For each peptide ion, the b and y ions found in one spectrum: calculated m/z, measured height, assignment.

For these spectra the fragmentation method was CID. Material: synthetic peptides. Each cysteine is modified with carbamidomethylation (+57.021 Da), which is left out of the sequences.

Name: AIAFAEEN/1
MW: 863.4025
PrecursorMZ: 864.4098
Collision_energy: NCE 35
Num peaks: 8
391.15 1 y3
403.23 6 b4
462.18 8 y4
474.27 17 b5
603.31 45 b6
609.25 27 y5
680.29 25 y6
732.36 100 b7

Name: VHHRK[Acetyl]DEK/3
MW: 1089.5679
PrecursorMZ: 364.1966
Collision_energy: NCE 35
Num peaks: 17
147.11 5 y1
187.60 2 b3++
196.09 2 y3++
237.13 30 b2
265.65 4 b4++
276.16 42 y2
281.15 2 y4++
350.70 16 b5++
359.20 22 y5++
374.19 6 b3
391.18 1 y3
408.22 100 b6++
427.73 47 y6++
472.74 15 b7++
496.26 17 y7++
561.29 4 y4
717.39 1 y5

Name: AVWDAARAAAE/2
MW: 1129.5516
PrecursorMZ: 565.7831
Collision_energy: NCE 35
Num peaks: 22
219.10 34 y2
259.14 8 y5++
290.13 3 y3
357.19 4 b3
361.17 9 y4
385.70 2 b7++
421.22 6 b8++
456.74 35 b9++
472.22 11 b4
480.73 46 y9++
492.26 76 b10++
517.27 43 y5
530.26 5 y10++
543.26 24 b5
588.31 16 y6
614.29 8 b6
659.35 9 y7
770.39 19 b7
841.43 13 b8
912.47 100 b9
960.45 13 y9
983.51 45 b10

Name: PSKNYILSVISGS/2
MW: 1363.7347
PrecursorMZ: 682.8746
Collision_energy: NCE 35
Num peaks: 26
250.10 11 y3
313.19 4 b3
352.19 4 b6++
363.19 20 y4
427.23 16 b4
452.25 14 b8++
462.26 5 y5
501.78 30 b9++
549.29 50 y6
558.33 18 b10++
590.29 62 b5
601.84 42 b11++
630.35 61 b12++
634.35 32 y12++
662.37 70 y7
703.38 62 b6
775.46 18 y8
816.46 100 b7
903.49 24 b8
938.52 8 y9
1002.56 73 b9
1052.56 3 y10
1115.65 28 b10
1180.66 4 y11
1202.68 3 b11
1267.69 4 y12

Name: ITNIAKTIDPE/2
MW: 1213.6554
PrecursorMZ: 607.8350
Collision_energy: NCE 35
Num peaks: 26
215.14 7 b2
245.11 48 y2
329.18 18 b3
360.14 27 y3
371.73 4 b7++
387.21 2 y7++
428.27 1 b8++
442.27 27 b4
443.75 6 y8++
473.22 4 y4
485.78 7 b9++
500.77 12 y9++
513.30 12 b5
534.31 30 b10++
551.29 52 y10++
574.27 10 y5
641.40 6 b6
702.37 22 y6
742.45 6 b7
773.40 84 y7
855.53 37 b8
886.49 11 y8
970.56 100 b9
1000.53 21 y9
1067.61 1 b10
1101.58 2 y10